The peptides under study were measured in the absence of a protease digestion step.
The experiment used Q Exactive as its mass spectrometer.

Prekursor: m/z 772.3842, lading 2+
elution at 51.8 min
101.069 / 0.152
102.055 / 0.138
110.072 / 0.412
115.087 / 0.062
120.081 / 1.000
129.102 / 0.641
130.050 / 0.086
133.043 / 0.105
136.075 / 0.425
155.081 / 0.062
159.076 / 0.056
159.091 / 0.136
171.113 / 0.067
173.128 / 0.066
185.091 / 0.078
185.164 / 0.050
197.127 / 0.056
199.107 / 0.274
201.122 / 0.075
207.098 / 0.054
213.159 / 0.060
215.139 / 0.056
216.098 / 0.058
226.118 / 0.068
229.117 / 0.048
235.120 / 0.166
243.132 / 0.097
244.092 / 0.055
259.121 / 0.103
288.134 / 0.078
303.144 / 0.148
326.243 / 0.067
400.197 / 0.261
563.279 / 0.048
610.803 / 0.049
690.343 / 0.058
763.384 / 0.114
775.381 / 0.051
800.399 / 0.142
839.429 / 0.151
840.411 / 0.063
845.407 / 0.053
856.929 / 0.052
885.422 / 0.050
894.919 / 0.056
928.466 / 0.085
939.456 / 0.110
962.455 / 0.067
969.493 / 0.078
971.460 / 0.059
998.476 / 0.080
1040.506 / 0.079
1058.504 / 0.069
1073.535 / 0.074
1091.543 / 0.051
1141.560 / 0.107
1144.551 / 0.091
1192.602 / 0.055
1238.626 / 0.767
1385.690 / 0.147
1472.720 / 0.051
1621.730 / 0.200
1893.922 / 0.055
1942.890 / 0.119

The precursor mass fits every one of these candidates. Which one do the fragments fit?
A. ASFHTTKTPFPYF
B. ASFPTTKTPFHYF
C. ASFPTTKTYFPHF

Result: C, ASFPTTKTYFPHF.

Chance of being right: 99%
Peaks accounted for: 110.072: H immonium; 120.081: F immonium; 136.075: Y immonium; 159.076: b2; 171.113: PT-CO internal; 199.107: PT internal; 235.120: PH internal; 288.134: b3-H2O; 303.144: y2; 400.197: y3; 610.803: y10-H2O^2+; 763.384: parent-H2O^2+; 939.456: y7; 1040.506: y8; 1141.560: y9; 1144.551: b10; 1238.626: y10; 1385.690: y11; 1472.720: y12